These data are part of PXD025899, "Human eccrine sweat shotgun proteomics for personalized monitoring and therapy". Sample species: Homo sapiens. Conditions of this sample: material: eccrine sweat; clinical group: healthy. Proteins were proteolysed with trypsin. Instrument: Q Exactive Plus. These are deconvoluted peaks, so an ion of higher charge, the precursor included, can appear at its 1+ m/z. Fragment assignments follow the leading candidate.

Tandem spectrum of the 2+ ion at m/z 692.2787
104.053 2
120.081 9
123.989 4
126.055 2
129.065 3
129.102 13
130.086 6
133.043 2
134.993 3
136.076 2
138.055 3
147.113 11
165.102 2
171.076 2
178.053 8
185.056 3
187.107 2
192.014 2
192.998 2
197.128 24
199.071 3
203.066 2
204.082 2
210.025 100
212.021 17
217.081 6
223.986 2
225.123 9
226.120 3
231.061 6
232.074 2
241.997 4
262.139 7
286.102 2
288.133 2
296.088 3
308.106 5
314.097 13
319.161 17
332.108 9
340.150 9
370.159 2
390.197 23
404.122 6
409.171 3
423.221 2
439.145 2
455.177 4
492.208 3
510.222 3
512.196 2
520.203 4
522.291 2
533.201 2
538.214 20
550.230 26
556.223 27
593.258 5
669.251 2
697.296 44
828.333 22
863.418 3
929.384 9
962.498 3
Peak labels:
147.113	y1+ +K
262.139	y2+ +D
319.161	y3+ +G
390.197	y4+ +A
550.230	y5+ +C[+57.0215]
697.296	y6+ +F
828.333	y7+ +M
929.384	y8+ +T
225.123	b2+ +[-17.0265]-QI
340.150	b3+ +D
455.177	b4+ +D
556.223	b5+ +T
129.102	y1-H2O+
130.086	y1-NH3+
533.201	y5-NH3+
538.214	b5-H2O+
669.251	b6-H2O+
197.128	a2+
129.065	AG internal
199.071	DT-H2O internal
203.066	DD-CO internal
217.081	DT internal
231.061	DD internal
232.074	C[+57.0215]A internal
308.106	FC[+57.0215] internal
314.097	DDT-H2O internal
332.108	DDT internal
404.122	C[+57.0215]AGD internal
439.145	MFC[+57.0215] internal
104.053	M immonium
120.081	F immonium
133.043	C(cam) immonium
Ranking: {"[-17.0265]-QIDDTMFC[+57.0215]AGDK": "99%"}
Chemical formula: C57H86N14O22S2
Mass error: -3.9 ppm